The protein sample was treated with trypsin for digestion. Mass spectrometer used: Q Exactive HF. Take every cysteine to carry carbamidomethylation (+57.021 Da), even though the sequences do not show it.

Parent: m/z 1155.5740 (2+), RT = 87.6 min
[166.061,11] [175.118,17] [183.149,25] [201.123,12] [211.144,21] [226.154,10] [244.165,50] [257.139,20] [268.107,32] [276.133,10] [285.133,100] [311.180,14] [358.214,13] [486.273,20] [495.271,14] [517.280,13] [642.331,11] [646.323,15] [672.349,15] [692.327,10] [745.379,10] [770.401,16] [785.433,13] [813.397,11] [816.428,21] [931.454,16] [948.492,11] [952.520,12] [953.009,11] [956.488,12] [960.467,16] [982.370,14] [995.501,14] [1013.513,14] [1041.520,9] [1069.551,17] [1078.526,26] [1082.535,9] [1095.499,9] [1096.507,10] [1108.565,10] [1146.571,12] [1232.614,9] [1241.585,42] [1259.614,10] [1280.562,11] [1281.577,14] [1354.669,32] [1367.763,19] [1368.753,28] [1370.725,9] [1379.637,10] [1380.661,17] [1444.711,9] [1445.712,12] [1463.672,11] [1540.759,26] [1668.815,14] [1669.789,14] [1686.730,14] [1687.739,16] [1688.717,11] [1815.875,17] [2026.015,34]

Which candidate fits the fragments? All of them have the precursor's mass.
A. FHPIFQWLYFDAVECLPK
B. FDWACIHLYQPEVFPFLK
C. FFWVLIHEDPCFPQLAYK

The peptide is FHPIFQWLYFDAVECLPK (A). Matched b and y ions stand at 22 for A, 1 for B and 1 for C.

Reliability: 0.99
Peak labels: b2 (285.133), y2 (244.165), y10 (1241.585), y16 (2026.015), y11 (1354.669), y9 (1078.526), y12 (1540.759), internal PI-CO (183.149), y7 (816.428), internal PI (211.144), internal PIFQ (486.273), a2 (257.139), y14 (1815.875), b8 (1069.551), y8 (931.454), b6 (770.401), y5 (646.323), internal PIFQW (672.349), b4 (495.271), y16(2+) (1013.513), y13 (1668.815), internal PIFQWL (785.433), y4 (517.280), internal PIF (358.214), b7 (956.488), p-H2O(2+) (1146.571), b5 (642.331), internal FQ (276.133), y2-H2O (226.154), y6 (745.379), b9 (1232.614), b17(2+) (1082.535)